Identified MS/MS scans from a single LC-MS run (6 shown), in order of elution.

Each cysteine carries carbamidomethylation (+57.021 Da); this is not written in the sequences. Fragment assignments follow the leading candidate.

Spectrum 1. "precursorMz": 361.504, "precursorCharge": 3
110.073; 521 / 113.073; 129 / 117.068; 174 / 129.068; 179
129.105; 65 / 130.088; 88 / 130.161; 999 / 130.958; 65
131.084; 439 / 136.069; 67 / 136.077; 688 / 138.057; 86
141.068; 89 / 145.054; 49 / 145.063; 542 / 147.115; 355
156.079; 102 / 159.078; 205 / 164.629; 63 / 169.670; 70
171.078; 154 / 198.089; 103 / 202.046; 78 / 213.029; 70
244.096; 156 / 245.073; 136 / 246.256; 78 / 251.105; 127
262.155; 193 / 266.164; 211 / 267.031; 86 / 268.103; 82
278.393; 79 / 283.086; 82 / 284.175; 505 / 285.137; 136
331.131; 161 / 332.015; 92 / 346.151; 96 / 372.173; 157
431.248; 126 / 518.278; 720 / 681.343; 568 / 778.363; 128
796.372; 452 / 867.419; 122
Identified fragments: y1 at 147.115, y2 at 284.175, y3 at 431.248, y4 at 518.278, y5 at 681.343, y6 at 796.372, b2 at 159.078, y1-H2O at 129.105, y1-NH3 at 130.088, y2-H2O at 266.164, y6-H2O at 778.363, b2-H2O at 141.068, b3-H2O at 198.089, a2 at 131.084, SG-CO internal at 117.068, GA internal at 129.068, SG internal at 145.063, GAN(+0.98) internal at 244.096, YS internal at 251.105, FH internal at 285.137, SGAN(+0.98) internal at 331.131, SFH internal at 372.173, Imm-H at 110.073, Imm-Y at 136.077
Top candidate: ASGAN(+0.98)YSFHK [high, 99%]

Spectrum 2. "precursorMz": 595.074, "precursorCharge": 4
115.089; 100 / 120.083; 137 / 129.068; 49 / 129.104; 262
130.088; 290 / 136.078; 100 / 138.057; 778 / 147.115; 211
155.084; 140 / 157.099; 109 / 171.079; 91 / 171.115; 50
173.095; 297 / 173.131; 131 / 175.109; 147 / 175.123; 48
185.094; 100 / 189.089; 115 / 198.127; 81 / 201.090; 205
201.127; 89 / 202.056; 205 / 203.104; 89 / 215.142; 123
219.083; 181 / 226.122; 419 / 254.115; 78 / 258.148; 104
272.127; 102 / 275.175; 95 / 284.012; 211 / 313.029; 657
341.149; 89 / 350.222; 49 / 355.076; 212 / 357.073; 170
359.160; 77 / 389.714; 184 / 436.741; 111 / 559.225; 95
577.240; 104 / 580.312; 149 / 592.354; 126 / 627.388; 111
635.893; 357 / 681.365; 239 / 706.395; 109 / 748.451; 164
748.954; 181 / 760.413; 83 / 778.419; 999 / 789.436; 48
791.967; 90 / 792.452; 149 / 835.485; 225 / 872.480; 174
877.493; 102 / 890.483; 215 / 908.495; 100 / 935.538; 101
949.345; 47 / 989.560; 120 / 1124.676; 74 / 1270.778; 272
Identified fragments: y1 at 147.115, y2 at 275.175, y11 at 1270.778, y11++ at 635.893, y13++ at 748.451, y14++ at 791.967, y15++ at 835.485, y17++ at 935.538, b2 at 219.083, y1-H2O at 129.104, y1-NH3 at 130.088, y2-NH3 at 258.148, b2-CH4SO at 155.084, b6-H2O at 577.240, SSP-H2O internal at 254.115, SSP internal at 272.127, Imm-F at 120.083, y13++ isotope at 748.954
Top candidate: AM(+15.99)STTSISSPQPGKLRSPFLQK [fairly high, 90%]

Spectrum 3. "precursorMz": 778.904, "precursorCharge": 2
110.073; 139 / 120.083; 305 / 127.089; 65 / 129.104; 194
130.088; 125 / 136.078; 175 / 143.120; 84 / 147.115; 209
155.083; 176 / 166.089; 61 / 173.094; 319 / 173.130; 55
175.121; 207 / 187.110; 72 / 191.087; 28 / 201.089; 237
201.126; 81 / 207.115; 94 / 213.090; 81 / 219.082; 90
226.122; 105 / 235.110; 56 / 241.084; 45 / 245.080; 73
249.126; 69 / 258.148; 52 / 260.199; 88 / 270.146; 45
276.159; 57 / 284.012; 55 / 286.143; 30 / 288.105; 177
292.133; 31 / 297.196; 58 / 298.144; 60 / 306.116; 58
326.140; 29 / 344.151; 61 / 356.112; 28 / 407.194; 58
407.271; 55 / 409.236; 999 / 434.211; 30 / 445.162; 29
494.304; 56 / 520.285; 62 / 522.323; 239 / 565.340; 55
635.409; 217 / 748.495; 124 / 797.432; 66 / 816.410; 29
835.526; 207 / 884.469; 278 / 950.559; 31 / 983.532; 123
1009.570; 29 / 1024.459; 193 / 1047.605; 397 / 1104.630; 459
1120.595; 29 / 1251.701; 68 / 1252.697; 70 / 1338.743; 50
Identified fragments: y1 at 175.121, y3 at 409.236, y4 at 522.323, y5 at 635.409, y6 at 748.495, y7 at 835.526, y8 at 950.559, y9 at 1047.605, y10 at 1104.630, y11 at 1251.701, y12 at 1338.743, b2 at 219.082, b3 at 306.116, b3-H2O at 288.105, a2 at 191.087, GP-CO internal at 127.089, GP internal at 155.083, SL-CO internal at 173.130, SL internal at 201.126, SF-CO internal at 207.115, PD internal at 213.090, SF internal at 235.110, SFG internal at 292.133, Imm-H at 110.073, Imm-F at 120.083, y11 isotope at 1252.697
Top candidate: MSSFGPDSLLLPHR [high, 99%]

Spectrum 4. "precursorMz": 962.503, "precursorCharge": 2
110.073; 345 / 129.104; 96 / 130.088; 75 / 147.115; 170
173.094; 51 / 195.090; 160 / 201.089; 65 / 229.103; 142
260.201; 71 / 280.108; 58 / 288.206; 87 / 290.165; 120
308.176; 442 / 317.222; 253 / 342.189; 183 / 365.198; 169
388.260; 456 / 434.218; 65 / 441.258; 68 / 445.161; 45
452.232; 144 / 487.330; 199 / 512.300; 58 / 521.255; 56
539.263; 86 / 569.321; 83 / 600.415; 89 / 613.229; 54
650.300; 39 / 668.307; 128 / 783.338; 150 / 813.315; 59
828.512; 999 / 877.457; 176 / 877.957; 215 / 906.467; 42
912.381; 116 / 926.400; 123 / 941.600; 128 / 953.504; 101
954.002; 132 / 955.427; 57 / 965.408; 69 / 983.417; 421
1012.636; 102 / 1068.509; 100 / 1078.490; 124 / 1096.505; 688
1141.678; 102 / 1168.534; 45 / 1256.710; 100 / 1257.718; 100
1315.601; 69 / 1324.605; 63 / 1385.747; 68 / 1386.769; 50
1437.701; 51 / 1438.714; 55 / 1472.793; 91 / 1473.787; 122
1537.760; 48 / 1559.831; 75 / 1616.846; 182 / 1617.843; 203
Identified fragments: y1 at 147.115, y2 at 260.201, y3 at 317.222, y4 at 388.260, y5 at 487.330, y6 at 600.415, y8 at 828.512, y9 at 941.600, y10 at 1012.636, y11 at 1141.678, y12 at 1256.710, y13 at 1385.747, y14 at 1472.793, y15 at 1559.831, y16 at 1616.846, y17++ at 877.457, b3 at 308.176, b4 at 365.198, b5 at 452.232, b6 at 539.263, b7 at 668.307, b8 at 783.338, b9 at 912.381, b10 at 983.417, b11 at 1096.505, b13 at 1324.605, y1-H2O at 129.104, y1-NH3 at 130.088, b3-H2O at 290.165, b5-H2O at 434.218, b6-H2O at 521.255, b7-H2O at 650.300, b10-H2O at 965.408, b11-H2O at 1078.490, a10 at 955.427, a11 at 1068.509, precursor-H2O++ at 953.504, precursor-NH3++ at 954.002, EA-CO internal at 173.094, GH internal at 195.090, EA internal at 201.089, PM internal at 229.103, IPM internal at 342.189, PMLV internal at 441.258, EDEA internal at 445.161, PMLVA internal at 512.300, PMLVAG internal at 569.321, Imm-H at 110.073, y17++ isotope at 877.957, y12 isotope at 1257.718, y14 isotope at 1473.787, y16 isotope at 1617.843
Top candidate: LGHGSSEDEAIPMLVAGLK [high, 99%]

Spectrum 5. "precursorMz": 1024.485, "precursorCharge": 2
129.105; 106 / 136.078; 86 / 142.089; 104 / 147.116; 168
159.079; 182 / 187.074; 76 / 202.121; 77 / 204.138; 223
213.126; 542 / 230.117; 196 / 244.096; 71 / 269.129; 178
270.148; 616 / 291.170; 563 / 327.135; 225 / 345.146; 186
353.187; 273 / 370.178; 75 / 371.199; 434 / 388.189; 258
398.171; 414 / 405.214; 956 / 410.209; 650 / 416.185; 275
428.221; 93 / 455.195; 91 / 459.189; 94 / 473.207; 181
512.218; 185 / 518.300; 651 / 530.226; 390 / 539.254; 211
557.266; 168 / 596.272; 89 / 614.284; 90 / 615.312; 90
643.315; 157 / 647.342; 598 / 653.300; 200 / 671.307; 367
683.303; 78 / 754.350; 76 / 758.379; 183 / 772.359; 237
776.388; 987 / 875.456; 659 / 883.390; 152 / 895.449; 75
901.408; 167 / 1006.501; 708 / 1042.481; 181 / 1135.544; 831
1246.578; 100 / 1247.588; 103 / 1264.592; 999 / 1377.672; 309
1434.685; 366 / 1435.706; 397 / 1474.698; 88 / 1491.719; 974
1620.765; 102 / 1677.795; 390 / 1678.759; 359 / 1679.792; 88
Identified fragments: y1 at 147.116, y2 at 204.138, y3 at 291.170, y4 at 405.214, y5 at 518.300, y6 at 647.342, y7 at 776.388, y8 at 875.456, y9 at 1006.501, y10 at 1135.544, y11 at 1264.592, y12 at 1377.672, y13 at 1434.685, y14 at 1491.719, y15 at 1620.765, y16 at 1677.795, b1 at 142.089, b2 at 213.126, b3 at 270.148, b4 at 371.199, b5 at 428.221, b6 at 557.266, b7 at 614.284, b8 at 671.307, b11 at 1042.481, y1-H2O at 129.105, y4-NH3 at 388.189, y7-H2O at 758.379, y11-H2O at 1246.578, y14-NH3 at 1474.698, b4-H2O at 353.187, b5-H2O at 410.209, b6-H2O at 539.254, b7-H2O at 596.272, b8-H2O at 653.300, a8 at 643.315, GT internal at 159.079, GE internal at 187.074, AGT internal at 230.117, GEG internal at 244.096, GTGE internal at 345.146, y11-H2O isotope at 1247.588
Top candidate: (+42.01)-VAGTGEGGLEEMVEELNSGK [high, 99%]

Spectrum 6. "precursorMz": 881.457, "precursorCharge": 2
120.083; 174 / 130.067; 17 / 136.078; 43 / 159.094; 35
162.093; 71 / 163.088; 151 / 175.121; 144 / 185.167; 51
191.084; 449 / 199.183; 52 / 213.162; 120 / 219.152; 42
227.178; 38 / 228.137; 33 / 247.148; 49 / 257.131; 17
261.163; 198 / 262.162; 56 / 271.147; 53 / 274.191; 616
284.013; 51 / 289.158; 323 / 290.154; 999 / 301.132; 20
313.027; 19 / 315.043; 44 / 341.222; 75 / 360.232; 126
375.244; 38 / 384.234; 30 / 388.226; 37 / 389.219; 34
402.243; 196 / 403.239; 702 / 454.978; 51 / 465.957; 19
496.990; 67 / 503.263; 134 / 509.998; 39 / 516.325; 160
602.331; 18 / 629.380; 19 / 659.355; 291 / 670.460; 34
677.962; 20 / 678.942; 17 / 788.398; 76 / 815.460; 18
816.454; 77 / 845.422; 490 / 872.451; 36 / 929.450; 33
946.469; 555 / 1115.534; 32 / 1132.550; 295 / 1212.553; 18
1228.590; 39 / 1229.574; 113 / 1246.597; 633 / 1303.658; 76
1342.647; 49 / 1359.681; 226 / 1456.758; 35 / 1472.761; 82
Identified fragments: y1 at 175.121, y2 at 274.191, y3 at 389.219, y4 at 503.263, y5 at 602.331, y6 at 659.355, y7 at 788.398, y8 at 845.422, y9 at 946.469, y10 at 1132.550, y11 at 1246.597, y12 at 1359.681, y13 at 1472.761, b1 at 191.084, b2 at 290.154, b3 at 403.239, b4 at 516.325, b6 at 816.454, y9-NH3 at 929.450, y10-NH3 at 1115.534, y11-H2O at 1228.590, y11-NH3 at 1229.574, y12-NH3 at 1342.647, a1 at 163.088, a3 at 375.244, precursor-H2O++ at 872.451, VL-CO internal at 185.167, LI-CO internal at 199.183, VL internal at 213.162, LI internal at 227.178, IN internal at 228.137, NW internal at 301.132, LIN internal at 341.222, Imm-F at 120.083, Imm-W at 159.094
Top candidate: (+43.01)-FVLINWTGEGVNDVR [high, 99%]

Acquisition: Origin (species): Homo sapiens. Peptides were produced with trypsin as the protease. The spectra were recorded with HCD fragmentation.